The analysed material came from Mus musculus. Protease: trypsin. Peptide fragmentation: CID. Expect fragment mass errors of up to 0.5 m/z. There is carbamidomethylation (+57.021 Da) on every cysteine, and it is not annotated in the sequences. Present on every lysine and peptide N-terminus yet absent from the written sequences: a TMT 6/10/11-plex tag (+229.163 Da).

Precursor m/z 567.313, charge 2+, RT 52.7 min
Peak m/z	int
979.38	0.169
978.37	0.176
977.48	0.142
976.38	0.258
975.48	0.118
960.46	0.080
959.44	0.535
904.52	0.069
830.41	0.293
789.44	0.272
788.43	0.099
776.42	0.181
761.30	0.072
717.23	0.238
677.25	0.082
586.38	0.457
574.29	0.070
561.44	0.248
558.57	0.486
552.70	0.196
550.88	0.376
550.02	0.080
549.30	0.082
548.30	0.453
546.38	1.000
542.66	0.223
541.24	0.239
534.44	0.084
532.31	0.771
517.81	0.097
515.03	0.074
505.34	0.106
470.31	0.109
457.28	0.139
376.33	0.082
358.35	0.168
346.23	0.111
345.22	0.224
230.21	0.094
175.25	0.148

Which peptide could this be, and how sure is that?
QVEMLER (0.98)

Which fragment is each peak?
{"b_6": 959.44, "parent-H2O++": 558.57, "b_3": 586.38, "y_4": 548.30, "b_5": 830.41, "b_4": 717.23, "y_6": 776.42, "b_1": 358.35, "y_1": 175.25, "b_2": 457.28, "y_5": 677.25, "y_4 M+1": 549.30, "b_6 M+1": 960.46}

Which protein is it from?
IQ motif and SEC7 domain-containing protein 1 (Iqsec1, Q8R0S2), residues 119 to 125.

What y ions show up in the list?
y1, y4, y5 and y6.

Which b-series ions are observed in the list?
b1, b2, b3, b4, b5 and b6.

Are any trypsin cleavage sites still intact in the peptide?
It has none.